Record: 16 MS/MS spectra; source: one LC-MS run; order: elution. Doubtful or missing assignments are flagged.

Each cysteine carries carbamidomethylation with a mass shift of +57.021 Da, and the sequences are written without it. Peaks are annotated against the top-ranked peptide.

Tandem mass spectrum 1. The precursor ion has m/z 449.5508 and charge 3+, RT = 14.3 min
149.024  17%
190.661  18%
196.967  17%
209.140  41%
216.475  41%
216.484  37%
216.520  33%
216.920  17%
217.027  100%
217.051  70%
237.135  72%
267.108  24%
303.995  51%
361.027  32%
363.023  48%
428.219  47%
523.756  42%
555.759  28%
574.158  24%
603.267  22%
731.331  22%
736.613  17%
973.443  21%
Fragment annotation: y5 (603.267) | y6 (731.331) | y9 2+ (555.759) | b2 (237.135) | a2 (209.140) | prec-CH4SO 3+ (428.219)
First choice: HVHEIQSHM[+15.9949]GR
Certainty: 90%
Alternative assignments: none in contention

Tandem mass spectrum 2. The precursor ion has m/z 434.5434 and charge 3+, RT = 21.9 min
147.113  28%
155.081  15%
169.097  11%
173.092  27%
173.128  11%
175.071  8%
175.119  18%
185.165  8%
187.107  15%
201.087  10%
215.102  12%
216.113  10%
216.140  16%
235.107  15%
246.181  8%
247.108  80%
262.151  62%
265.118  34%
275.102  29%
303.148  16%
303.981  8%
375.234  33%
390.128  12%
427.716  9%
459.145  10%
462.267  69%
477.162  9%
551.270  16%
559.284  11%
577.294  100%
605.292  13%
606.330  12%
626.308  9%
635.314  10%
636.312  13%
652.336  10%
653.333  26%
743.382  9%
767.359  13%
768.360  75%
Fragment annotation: y1 (147.113) | y5 (606.330) | y6 (743.382) | y9 2+ (551.270) | b2 (201.087) | y7-NH3 2+ (427.716) | a2 (173.092)
First choice: AETEQHCVSLK
Certainty: 90%
Alternative assignments: none in contention

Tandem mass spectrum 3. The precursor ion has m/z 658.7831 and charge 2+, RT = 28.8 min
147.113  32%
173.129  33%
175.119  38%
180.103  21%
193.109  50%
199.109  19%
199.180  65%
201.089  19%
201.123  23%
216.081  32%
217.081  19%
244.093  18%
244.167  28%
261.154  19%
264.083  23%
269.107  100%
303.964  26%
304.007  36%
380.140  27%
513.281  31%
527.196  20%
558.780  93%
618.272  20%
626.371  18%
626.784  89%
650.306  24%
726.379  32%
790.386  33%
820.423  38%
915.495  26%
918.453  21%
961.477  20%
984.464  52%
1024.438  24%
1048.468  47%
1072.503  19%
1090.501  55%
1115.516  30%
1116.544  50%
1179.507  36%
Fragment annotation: y1 (175.119) | y6 (790.386) | y8 (1048.468) | y9 (1179.507) | b2 (269.107) | b4 (527.196) | y6-CH4SO (726.379) | y8-CH4SO (984.464) | y9-CH4SO (1115.516) | b3-H2O (380.140) | prec-CH4SO 2+ (626.784)
First choice: HMEEPLEM[+15.9949]ER
Certainty: 90%
Alternative assignments: none in contention

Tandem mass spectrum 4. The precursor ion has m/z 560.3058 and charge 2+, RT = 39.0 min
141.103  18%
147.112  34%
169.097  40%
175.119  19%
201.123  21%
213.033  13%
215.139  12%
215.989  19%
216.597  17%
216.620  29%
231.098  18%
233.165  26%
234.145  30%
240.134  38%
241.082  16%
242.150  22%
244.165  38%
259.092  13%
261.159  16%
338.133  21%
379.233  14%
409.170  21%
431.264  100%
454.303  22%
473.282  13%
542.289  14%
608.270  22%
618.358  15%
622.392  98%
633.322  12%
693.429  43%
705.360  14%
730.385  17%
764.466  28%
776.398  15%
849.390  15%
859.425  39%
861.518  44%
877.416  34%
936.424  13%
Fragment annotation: y1 (147.112) | y2 (244.165) | y4 (454.303) | y6 (622.392) | y7 (693.429) | y8 (764.466) | y9 (861.518) | y9 2+ (431.264) | b2 (259.092) | b2-H2O (241.082) | b3-H2O (338.133) | b4-H2O (409.170) | a2 (231.098) | PA-CO internal (141.103) | PA internal (169.097) | PAA internal (240.134) | PAPL internal (379.233)
First choice: EEPAAPAPLPK
Certainty: 99%
Alternative assignments: none in contention

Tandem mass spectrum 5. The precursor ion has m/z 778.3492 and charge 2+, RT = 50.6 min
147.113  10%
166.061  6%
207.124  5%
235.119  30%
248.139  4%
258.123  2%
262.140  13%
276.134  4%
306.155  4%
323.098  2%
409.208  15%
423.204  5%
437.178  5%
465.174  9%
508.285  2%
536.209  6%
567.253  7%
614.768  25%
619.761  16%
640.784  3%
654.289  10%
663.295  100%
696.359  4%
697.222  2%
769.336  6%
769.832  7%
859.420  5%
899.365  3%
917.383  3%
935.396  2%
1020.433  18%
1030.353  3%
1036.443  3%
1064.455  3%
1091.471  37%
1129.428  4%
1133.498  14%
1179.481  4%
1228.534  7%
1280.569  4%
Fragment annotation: y1 (147.113) | y9 (935.396) | y10 (1036.443) | y11 (1133.498) | y11 2+ (567.253) | y12 (1280.569) | y12 2+ (640.784) | b2 (276.134) | b3 (423.204) | y9-H2O (917.383) | b2-H2O (258.123) | a2 (248.139) | prec-NH3 2+ (769.832)
First choice: QFFPTDEDETGAAK
Certainty: 90%
Alternative assignments: none in contention

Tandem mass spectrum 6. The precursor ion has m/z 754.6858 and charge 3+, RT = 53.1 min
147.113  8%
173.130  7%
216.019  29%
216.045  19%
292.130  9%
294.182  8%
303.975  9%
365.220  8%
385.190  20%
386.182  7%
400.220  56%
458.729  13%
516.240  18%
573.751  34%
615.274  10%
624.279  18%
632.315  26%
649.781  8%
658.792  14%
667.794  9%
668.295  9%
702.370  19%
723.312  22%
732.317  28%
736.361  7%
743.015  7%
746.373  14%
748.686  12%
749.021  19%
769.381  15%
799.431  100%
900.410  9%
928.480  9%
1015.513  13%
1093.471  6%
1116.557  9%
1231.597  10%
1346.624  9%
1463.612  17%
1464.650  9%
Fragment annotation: y6 (702.370) | y7 (799.431) | y7 2+ (400.220) | y8 (928.480) | y9 (1015.513) | y10 (1116.557) | y11 (1231.597) | y12 (1346.624) | b3 (386.182) | b5 (632.315) | b6 (769.381) | b6 2+ (385.190) | b7 2+ (458.729) | b8 2+ (516.240) | b9 2+ (573.751) | b10 2+ (624.279) | b11 2+ (667.794) | b12 (1463.612) | b12 2+ (732.317) | b10-H2O 2+ (615.274) | b11-H2O 2+ (658.792) | b12-H2O 2+ (723.312) | prec-H2O 3+ (748.686) | prec-NH3 3+ (749.021) | b11 2+ M+1 (668.295)
First choice: NRDFVHFDDTSEPPTETVR
Certainty: 99%
Alternative assignments: none in contention

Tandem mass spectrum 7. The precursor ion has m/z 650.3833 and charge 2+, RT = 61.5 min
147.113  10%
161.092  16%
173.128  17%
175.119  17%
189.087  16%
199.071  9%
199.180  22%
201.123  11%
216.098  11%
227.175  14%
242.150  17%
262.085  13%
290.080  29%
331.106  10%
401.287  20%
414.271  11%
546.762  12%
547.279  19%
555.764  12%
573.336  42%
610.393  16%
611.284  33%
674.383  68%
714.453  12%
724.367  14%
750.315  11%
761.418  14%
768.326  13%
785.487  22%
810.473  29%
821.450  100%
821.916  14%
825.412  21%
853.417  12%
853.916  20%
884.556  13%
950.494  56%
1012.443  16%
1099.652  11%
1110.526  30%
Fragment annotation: y1 (147.113) | y7 (714.453) | y8 (785.487) | y9 (884.556) | y11 (1099.652) | b2 (201.123) | a2 (173.128)
First choice: TVSQVAGVVQLAK
Certainty: 90%
Alternative assignments: none in contention
Another precursor seems to contribute: VHSENNSPFLTITSM[+15.9949]TR, charge 3, m/z 650.65; its peaks: y1 (175.119) | y5 (611.284) | y6 (724.367) | b7 (768.326) | y7 (825.412) | b9 (1012.443)

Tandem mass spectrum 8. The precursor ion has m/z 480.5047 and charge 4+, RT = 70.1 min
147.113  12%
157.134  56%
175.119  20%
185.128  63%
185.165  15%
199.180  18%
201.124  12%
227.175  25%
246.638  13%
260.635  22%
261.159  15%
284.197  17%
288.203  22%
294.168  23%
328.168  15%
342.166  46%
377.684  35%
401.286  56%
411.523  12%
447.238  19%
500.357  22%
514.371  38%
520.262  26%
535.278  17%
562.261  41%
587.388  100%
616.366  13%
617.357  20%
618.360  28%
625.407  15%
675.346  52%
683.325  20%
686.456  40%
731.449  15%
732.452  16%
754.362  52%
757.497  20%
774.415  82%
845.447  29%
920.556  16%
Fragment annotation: y1 (175.119) | y2 (288.203) | y3 (401.286) | y4 (514.371) | b4 (535.278) | y5-NH3 (625.407)
First choice: HFHIPTM[+15.9949]ENGPQLILR
Certainty: 90%
Alternative assignments: none in contention
Another precursor seems to contribute: RHPEYAVSVLLR, charge 3, m/z 480.61; its peaks: b2 (294.168) | y4 (500.357) | b4 (520.262) | y5 (587.388) | b5 (683.325) | y6 (686.456) | b6 (754.362) | y7 (757.497) | y8 (920.556)

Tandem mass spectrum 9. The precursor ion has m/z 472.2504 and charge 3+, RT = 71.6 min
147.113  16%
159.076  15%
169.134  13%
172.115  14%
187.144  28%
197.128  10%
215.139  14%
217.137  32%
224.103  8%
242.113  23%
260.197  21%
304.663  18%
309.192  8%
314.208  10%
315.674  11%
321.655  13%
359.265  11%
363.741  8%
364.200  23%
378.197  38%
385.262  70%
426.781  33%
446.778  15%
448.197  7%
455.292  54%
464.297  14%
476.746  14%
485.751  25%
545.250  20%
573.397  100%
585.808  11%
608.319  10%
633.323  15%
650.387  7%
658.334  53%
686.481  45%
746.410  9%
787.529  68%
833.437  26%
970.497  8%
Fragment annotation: y5 (633.323) | y6 (746.410) | y7 (833.437) | y8 (970.497) | y8 2+ (485.751) | y10 2+ (585.808) | y8-H2O 2+ (476.746) | a2 (217.137)
First choice: MISIHSLSELER
Certainty: 90%
Alternative assignments: none in contention

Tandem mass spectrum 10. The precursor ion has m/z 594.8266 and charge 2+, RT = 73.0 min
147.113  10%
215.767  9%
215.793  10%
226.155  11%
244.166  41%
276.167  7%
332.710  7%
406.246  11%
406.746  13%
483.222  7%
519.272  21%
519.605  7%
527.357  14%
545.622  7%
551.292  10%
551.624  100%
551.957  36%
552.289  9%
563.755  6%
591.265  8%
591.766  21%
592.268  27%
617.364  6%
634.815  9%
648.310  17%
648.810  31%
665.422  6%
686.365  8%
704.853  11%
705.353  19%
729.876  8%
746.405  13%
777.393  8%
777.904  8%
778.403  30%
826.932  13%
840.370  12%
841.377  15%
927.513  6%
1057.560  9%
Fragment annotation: y5 (617.364) | y6 (746.405) | y9-H2O (1057.560)
First choice: IDTIEIITDR
Certainty: 60%
Alternative assignments: none in contention

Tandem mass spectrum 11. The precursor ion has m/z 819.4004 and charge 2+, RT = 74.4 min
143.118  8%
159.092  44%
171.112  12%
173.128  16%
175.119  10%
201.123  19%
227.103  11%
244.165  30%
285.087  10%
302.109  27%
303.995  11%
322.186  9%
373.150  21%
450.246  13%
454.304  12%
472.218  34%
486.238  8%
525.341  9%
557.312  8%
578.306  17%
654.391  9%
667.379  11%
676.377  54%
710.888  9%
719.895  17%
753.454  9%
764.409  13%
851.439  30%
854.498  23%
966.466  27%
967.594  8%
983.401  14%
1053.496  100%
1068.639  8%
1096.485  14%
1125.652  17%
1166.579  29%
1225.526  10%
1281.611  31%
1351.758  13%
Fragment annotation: y1 (175.119) | y2 (322.186) | y3 (450.246) | y4 (578.306) | y6 (764.409) | y7 (851.439) | y8 (966.466) | y9 (1053.496) | y10 (1166.579) | y11 (1281.611) | b2 (171.112) | b4 (472.218) | a2 (143.118) | IS-CO internal (173.128) | IS internal (201.123) | AWD internal (373.150) | AWDI internal (486.238) | immonium W (159.092)
First choice: VAWDISDSSVQQFR
Certainty: 99%
Alternative assignments: none in contention

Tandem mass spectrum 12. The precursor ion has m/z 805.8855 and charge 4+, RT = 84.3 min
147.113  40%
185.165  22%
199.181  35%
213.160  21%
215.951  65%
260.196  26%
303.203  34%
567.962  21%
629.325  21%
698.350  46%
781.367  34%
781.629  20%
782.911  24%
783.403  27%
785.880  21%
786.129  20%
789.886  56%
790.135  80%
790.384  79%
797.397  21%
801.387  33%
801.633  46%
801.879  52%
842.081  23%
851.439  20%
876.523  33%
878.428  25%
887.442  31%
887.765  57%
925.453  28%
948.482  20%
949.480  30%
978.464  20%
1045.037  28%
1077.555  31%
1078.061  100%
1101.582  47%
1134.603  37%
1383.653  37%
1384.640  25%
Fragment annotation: y1 (147.113) | y3 (303.203) | y14 2+ (782.911) | y15 2+ (851.439) | y15 3+ (567.962) | y23 3+ (887.442) | prec-CH4SO 4+ (789.886) | prec-H2O 4+ (801.387) | prec-NH3 4+ (801.633) | prec-CH4SO 4+ M+1 (790.135) | prec-CH4SO 4+ M+2 (790.384) | prec-NH3 4+ M+1 (801.879)
First choice: GM[+15.9949]GWIHFSSEEELHNALQQENHVIDGVK
Certainty: 60%
Alternative assignments: none in contention

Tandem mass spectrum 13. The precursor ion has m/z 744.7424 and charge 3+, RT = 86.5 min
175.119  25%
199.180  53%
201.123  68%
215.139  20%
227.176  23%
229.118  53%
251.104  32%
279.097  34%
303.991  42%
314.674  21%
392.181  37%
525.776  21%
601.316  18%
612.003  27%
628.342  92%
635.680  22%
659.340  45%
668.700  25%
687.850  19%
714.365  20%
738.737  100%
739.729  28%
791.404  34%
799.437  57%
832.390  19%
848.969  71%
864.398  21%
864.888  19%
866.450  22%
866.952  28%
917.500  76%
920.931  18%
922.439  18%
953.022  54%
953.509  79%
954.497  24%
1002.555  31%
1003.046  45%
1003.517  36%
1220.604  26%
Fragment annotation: y1 (175.119) | y14 2+ (799.437) | y15 2+ (848.969) | y16 2+ (917.500) | y17 2+ (953.022) | y17 3+ (635.680) | y18 2+ (1002.555) | y18 3+ (668.700) | b2 (229.118) | a2 (201.123) | prec-H2O 3+ (738.737)
First choice: EVVAHVLEQERELLQGVGAR
Certainty: 90%
Alternative assignments: none in contention

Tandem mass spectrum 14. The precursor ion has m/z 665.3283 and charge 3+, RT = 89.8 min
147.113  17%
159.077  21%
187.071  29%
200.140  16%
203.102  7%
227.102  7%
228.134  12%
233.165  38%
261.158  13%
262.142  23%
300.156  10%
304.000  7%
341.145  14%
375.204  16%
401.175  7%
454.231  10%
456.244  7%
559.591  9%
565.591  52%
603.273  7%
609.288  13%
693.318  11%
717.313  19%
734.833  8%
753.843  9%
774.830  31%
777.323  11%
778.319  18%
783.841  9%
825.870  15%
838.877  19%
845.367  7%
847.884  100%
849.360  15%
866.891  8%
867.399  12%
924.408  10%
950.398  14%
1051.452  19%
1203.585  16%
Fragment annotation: y1 (147.113) | y2 (261.158) | y3 (375.204) | b12 2+ (753.843) | b14 2+ (867.399)
First choice: EEMDLKM[+15.9949]QKEDILNNK
Certainty: 55%
Alternative assignments: EEM[+15.9949]DLKMQKEDILNNK [30%]

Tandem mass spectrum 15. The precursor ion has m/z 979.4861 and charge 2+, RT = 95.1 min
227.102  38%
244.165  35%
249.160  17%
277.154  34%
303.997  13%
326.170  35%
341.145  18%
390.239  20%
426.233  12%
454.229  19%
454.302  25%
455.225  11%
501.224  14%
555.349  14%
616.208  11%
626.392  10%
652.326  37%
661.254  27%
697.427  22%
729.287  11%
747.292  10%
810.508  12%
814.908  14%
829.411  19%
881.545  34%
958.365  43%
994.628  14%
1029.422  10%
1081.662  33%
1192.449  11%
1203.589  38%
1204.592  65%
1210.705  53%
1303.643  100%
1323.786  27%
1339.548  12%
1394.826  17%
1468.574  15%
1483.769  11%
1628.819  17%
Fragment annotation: y11 (1303.643) | y11 2+ (652.326) | y14 (1628.819) | y14 2+ (814.908)
First choice: ETVPEVPPLLFSDEEEK
Certainty: 60%
Alternative assignments: none in contention
Another precursor seems to contribute: GTDECAIESIALAATPIPK, charge 2, m/z 979.00; its peaks: y2 (244.165) | y4 (454.302) | y5 (555.349) | y6 (626.392) | y7 (697.427) | y8 (810.508) | y9 (881.545) | y10 (994.628) | y11 (1081.662) | y12 (1210.705) | y13 (1323.786) | y14 (1394.826)

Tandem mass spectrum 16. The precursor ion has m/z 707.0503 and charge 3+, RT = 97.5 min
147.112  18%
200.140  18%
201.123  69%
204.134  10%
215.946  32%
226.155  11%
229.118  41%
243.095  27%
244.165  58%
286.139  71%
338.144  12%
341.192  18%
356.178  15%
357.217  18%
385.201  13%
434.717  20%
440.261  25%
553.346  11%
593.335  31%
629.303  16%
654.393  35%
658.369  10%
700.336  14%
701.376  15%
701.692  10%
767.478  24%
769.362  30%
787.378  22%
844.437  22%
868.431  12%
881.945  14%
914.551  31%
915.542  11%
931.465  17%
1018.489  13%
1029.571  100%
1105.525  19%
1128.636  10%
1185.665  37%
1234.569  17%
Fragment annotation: y1 (147.112) | y2 (244.165) | b3 (338.144) | b15 2+ (881.945) | y2-H2O (226.155) | prec-NH3 3+ (701.376)
First choice: EAHAYQVLENIHFPLIPK
Certainty: 60%
Alternative assignments: none in contention
Another precursor seems to contribute: HTFSGVASVESSSGEAFHVGK, charge 3, m/z 707.34; its peaks: y2 (204.134) | y4 (440.261) | b6 (629.303) | y6 (658.369) | b7 (700.336) | b8 (787.378) | y8 (844.437) | y9 (931.465) | y10 (1018.489) | y11 (1105.525) | y12 (1234.569)

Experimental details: Source organism: Bos taurus. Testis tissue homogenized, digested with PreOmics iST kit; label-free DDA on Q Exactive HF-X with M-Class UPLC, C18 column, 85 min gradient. The protein sample was treated with trypsin for digestion. How were the ions fragmented? By HCD.